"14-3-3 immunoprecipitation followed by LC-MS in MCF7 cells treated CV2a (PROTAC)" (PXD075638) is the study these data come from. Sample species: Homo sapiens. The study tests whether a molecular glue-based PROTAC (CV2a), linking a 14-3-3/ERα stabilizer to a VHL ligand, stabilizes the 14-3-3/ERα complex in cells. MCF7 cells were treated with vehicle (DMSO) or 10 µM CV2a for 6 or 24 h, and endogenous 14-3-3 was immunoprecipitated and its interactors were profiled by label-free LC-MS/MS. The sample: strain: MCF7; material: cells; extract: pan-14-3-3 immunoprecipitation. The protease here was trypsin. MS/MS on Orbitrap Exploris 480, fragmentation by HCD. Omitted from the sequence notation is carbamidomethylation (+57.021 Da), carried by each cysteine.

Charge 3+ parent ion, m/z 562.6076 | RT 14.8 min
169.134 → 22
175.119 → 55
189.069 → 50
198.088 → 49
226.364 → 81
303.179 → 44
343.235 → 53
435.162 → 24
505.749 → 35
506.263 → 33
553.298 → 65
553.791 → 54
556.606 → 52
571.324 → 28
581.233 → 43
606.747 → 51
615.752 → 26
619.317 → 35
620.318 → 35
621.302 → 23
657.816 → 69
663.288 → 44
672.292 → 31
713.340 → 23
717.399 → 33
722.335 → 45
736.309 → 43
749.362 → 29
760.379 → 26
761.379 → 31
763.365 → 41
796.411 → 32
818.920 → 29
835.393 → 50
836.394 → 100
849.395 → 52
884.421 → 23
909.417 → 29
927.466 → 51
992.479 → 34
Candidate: EADHQPPGHCTLPVK
Assignment confidence: 0.90
Elemental formula: C72H112N22O23S
Monoisotopic mass: 1684.7991 Da
Share of listed intensity explained: 25%
Protein's organism: Homo sapiens
Measured neutral mass: 1684.801 Da
Order not fixed by the main ion series: E1-Q5, P6-H9, C10-T11, P13-K15
Fragment assignments:
343.235 y3+
435.162 b4-H2O+
553.298 y10++
556.606 p-H2O+++
581.233 b5+
606.747 b11-H2O++
615.752 b11++
663.288 b12-H2O++
672.292 b12++
717.399 y6+